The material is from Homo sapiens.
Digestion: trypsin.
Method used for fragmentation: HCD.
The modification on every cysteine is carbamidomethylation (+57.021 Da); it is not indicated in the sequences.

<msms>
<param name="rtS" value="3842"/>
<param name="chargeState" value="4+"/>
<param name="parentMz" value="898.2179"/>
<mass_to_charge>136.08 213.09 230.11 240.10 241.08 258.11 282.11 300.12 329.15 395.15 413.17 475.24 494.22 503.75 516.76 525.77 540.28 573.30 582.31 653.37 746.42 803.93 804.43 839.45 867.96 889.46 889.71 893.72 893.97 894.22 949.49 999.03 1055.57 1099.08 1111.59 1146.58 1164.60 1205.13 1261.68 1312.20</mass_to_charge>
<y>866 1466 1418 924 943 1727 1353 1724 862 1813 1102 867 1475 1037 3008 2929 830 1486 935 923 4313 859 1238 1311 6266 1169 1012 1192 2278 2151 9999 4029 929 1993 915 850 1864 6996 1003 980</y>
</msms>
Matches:
#1 QEATVLTSHTLPDSLVYGADWSWLLFRSLQR, probable
PTMs: none | Formula: C164H249N43O48 | Theoretical neutral mass: 3588.8365 Da | Intensity explained: 82% | Backbone bonds with an ion: 12 of 30 | Protein: Diphthine methyltransferase (DPH7, Q9BTV6) | Protein positions: 320-350 | Taxon: Homo sapiens | Observed mass: 3588.842 Da
Peaks accounted for: 136.08 is Imm-Y | 213.09 is int. PD | 230.11 is a2 | 240.10 is b2-H2O | 241.08 is b2-NH3 | 258.11 is b2 | 282.11 is int. PDS-H2O | 300.12 is int. PDS | 329.15 is b3 | 413.17 is b4-NH3 | 475.24 is b9-H2O^2+ | 525.77 is b10-H2O^2+ | 582.31 is b11-H2O^2+ | 746.42 is y11^2+ | 803.93 is y12^2+ | 804.43 is y12^2+ iso1 | 839.45 is y13^2+ | 867.96 is y14^2+ | 893.72 is p-H2O^4+ | 893.97 is p-NH3^4+ | 894.22 is p-NH3^4+ iso1 | 949.49 is y15^2+ | 999.03 is y16^2+ | 1055.57 is y17^2+ | 1099.08 is y18^2+ | 1111.59 is y29^3+ | 1164.60 is b11-NH3 | 1205.13 is y20^2+ | 1312.20 is y22^2+